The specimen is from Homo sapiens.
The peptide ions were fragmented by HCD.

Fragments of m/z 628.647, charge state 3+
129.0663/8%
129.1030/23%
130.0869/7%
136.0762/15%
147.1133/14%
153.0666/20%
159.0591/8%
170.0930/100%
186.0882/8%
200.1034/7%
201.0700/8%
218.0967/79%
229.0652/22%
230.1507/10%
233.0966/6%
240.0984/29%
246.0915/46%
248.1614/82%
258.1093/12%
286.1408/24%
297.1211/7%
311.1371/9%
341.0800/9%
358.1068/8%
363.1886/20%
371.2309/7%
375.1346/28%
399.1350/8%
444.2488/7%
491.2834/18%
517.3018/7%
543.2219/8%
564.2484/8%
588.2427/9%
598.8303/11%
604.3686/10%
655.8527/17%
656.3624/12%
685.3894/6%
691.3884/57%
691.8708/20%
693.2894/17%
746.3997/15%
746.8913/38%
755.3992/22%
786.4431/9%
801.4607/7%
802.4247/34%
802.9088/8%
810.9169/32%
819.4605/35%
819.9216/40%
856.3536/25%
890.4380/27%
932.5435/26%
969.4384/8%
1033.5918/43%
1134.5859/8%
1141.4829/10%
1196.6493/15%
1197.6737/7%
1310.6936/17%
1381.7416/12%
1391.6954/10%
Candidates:
1. NMEQANYTIQSLKDTK	99%
Modified residues: none | Formula: C79H130N22O29S | Theoretical neutral mass: 1882.9095 Da | Share of listed intensity explained: 61% | Species: Homo sapiens | Residues the ladder does not order: N1-M2, Q10-S11
Peak annotations:
147.1133  y1
248.1614  y2
363.1886  y3
491.2834  y4
604.3686  y5
819.4605  y7
932.5435  y8
1033.5918  y9
517.3018  y9^2+
1196.6493  y10
598.8303  y10^2+
1310.6936  y11
655.8527  y11^2+
1381.7416  y12
755.3992  y13^2+
819.9216  y14^2+
246.0915  b2
375.1346  b3
129.1030  y1-18
130.0869  y1-17
230.1507  y2-18
746.3997  y13-18^2+
746.8913  y13-17^2+
810.9169  y14-18^2+
229.0652  b2-17
358.1068  b3-17
218.0967  a2
186.0882  int(AN)
200.1034  int(QA)
240.0984  int(EQ-18)
258.1093  int(EQ)
444.2488  int(SLKD)
136.0762  imm. Y